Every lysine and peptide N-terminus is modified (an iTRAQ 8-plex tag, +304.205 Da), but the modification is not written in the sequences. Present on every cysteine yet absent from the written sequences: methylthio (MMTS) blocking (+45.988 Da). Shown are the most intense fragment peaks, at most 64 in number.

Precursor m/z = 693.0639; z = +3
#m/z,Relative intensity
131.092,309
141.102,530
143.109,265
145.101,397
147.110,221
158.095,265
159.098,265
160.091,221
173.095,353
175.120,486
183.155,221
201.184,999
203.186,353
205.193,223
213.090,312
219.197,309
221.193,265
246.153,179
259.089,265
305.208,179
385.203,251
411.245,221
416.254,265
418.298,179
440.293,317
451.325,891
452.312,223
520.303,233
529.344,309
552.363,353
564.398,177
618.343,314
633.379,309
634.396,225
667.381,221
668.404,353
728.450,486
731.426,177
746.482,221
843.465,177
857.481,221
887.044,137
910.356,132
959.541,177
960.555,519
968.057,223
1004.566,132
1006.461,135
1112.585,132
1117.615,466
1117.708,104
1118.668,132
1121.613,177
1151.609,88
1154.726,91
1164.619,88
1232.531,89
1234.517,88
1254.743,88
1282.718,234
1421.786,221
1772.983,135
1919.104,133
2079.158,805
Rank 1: SSRLPDIFEAQIAGLR
Confidence in the match: 99%
Formula: C85[13C]7H153N26[15N]O27
Mass error: +3.1 ppm
Share of listed intensity explained: 23%
Backbone bonds with an ion: 8 of 15
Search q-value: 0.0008
Protein: Keratin, type II cytoskeletal 7 (KRT7, P08729)
Protein positions: 134-149
Neutral mass: 2076.170 Da
Order not shown by the fragments: S2-D6, A10-Q11, A13-L15
Fragment assignments: 158.10 = y1-NH3; 175.12 = y1; 416.25 = y4; 529.34 = y5; 618.34 = b3-NH3; 728.45 = y7; 731.43 = b4-NH3; 843.47 = y15²⁺; 857.48 = y8; 960.56 = b6; 1004.57 = y9; 1117.62 = y10; 1772.98 = b14-NH3

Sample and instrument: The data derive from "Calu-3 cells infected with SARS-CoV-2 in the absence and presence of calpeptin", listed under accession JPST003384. Sample origin: Homo sapiens. Conditions of this sample: strain: Calu-3; material: cells. Proteins were digested with trypsin. Data acquired on TripleTOF 5600.